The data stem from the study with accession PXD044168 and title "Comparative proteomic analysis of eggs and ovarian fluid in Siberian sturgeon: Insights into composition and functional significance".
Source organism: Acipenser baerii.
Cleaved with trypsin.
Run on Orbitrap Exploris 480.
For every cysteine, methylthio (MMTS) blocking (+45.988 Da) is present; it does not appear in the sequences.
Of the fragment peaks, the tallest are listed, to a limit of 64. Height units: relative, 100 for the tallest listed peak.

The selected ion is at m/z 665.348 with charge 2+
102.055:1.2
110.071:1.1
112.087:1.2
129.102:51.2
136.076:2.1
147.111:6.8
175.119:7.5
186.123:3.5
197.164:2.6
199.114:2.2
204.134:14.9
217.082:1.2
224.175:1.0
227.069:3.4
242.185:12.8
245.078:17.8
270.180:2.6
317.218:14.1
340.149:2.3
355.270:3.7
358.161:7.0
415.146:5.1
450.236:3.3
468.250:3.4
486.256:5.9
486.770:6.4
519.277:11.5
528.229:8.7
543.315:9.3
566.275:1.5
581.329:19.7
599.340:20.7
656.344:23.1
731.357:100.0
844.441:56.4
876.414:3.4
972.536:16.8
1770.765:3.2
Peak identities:
y1 147.11
y2 204.13
y3 317.22
y5 519.28
y7 731.36
y8 844.44
y9 972.54
y9^2 486.77
y10^2 543.32
b2 245.08
b3 358.16
b4 486.26
b5 599.34
y1-H2O 129.10
y2-H2O 186.12
b2-H2O 227.07
b3-H2O 340.15
b4-H2O 468.25
b5-H2O 581.33
a1 102.06
a2 217.08
precursor-H2O^2 656.34
internal LK 242.19
internal LKL 355.27
internal PDSD 415.15
internal PDSDL 528.23
ID: EDLKLPDSDLGK
Probability correct: 99%
PTMs: none
Elemental formula: C57H96N14O22
Share of listed intensity explained: 93%
Cleavages seen: 8 of 11
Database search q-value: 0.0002
Measured neutral mass: 1328.681 Da
Residues the ladder does not order: E1-D2, P6-D7, S8-D9